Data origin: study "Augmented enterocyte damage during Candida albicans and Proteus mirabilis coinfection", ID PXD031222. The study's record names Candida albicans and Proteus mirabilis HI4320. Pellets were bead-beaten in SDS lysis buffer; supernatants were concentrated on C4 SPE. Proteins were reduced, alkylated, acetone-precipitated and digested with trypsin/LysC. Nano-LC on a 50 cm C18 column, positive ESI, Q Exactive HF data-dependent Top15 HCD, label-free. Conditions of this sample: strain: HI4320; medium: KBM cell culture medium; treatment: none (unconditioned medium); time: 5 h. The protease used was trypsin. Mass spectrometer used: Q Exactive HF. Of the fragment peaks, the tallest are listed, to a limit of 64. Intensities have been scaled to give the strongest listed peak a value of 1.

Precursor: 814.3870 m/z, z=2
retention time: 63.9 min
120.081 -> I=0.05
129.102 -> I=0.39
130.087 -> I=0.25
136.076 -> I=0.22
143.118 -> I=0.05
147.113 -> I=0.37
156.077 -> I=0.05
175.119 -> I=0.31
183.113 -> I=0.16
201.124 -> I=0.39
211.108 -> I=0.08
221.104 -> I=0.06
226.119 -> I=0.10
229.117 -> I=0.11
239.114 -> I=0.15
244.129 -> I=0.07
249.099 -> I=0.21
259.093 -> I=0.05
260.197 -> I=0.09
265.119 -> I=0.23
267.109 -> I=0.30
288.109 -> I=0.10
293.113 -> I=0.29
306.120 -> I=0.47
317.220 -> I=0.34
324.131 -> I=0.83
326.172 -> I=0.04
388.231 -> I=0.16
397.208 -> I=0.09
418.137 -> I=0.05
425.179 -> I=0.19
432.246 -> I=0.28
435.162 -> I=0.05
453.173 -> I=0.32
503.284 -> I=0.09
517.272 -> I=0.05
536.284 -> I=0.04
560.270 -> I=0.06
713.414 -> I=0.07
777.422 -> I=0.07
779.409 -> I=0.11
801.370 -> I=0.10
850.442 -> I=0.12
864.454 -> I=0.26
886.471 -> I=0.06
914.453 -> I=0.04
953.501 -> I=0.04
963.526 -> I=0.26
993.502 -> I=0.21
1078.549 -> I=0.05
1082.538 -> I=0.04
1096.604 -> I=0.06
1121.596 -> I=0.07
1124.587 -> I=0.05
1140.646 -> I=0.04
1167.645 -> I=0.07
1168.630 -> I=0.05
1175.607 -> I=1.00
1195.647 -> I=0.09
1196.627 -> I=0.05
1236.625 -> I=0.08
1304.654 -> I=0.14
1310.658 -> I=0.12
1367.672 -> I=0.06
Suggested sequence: GEHEPDLAYVEAAAR - 0.99
Chemical formula: C70H106N20O25
Calculated monoisotopic mass: 1626.7638 Da
Error: -2.7 ppm
Cleavages seen: 9 of 14
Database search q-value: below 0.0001
Source protein: UDP-N-acetyl-D-mannosamine dehydrogenase (rffD, B4F1W0)
Position in protein: 89-103
Taxon: Proteus mirabilis
Stretches of unproven order: G1-H3, Y9-V10
What each peak is:
120.081 -> I=0.05 (unassigned)
129.102 -> I=0.39 (unassigned)
130.087 -> I=0.25 (unassigned)
136.076 -> I=0.22 (Y immonium)
143.118 -> I=0.05 (unassigned)
147.113 -> I=0.37 (unassigned)
156.077 -> I=0.05 (unassigned)
175.119 -> I=0.31 (y1)
183.113 -> I=0.16 (unassigned)
201.124 -> I=0.39 (unassigned)
211.108 -> I=0.08 (unassigned)
221.104 -> I=0.06 (unassigned)
226.119 -> I=0.10 (unassigned)
229.117 -> I=0.11 (unassigned)
239.114 -> I=0.15 (unassigned)
244.129 -> I=0.07 (unassigned)
249.099 -> I=0.21 (unassigned)
259.093 -> I=0.05 (unassigned)
260.197 -> I=0.09 (unassigned)
265.119 -> I=0.23 (unassigned)
267.109 -> I=0.30 (unassigned)
288.109 -> I=0.10 (unassigned)
293.113 -> I=0.29 (unassigned)
306.120 -> I=0.47 (b3-H2O)
317.220 -> I=0.34 (unassigned)
324.131 -> I=0.83 (b3)
326.172 -> I=0.04 (int PDL)
388.231 -> I=0.16 (y4)
397.208 -> I=0.09 (int PDLA)
418.137 -> I=0.05 (unassigned)
425.179 -> I=0.19 (a4)
432.246 -> I=0.28 (unassigned)
435.162 -> I=0.05 (b4-H2O)
453.173 -> I=0.32 (b4)
503.284 -> I=0.09 (unassigned)
517.272 -> I=0.05 (y5)
536.284 -> I=0.04 (unassigned)
560.270 -> I=0.06 (int PDLAY)
713.414 -> I=0.07 (unassigned)
777.422 -> I=0.07 (unassigned)
779.409 -> I=0.11 (y7)
801.370 -> I=0.10 (unassigned)
850.442 -> I=0.12 (y8)
864.454 -> I=0.26 (unassigned)
886.471 -> I=0.06 (unassigned)
914.453 -> I=0.04 (unassigned)
953.501 -> I=0.04 (unassigned)
963.526 -> I=0.26 (y9)
993.502 -> I=0.21 (unassigned)
1078.549 -> I=0.05 (y10)
1082.538 -> I=0.04 (unassigned)
1096.604 -> I=0.06 (unassigned)
1121.596 -> I=0.07 (unassigned)
1124.587 -> I=0.05 (unassigned)
1140.646 -> I=0.04 (unassigned)
1167.645 -> I=0.07 (unassigned)
1168.630 -> I=0.05 (unassigned)
1175.607 -> I=1.00 (y11)
1195.647 -> I=0.09 (unassigned)
1196.627 -> I=0.05 (unassigned)
1236.625 -> I=0.08 (unassigned)
1304.654 -> I=0.14 (y12)
1310.658 -> I=0.12 (unassigned)
1367.672 -> I=0.06 (unassigned)
Likely interfering peptide: YEVDKESGALFVDR (2+, m/z 814.40): b2 293.11, y4 536.28, y7 777.42, y8 864.45, y9 993.50, y10 1121.60, y11 1236.63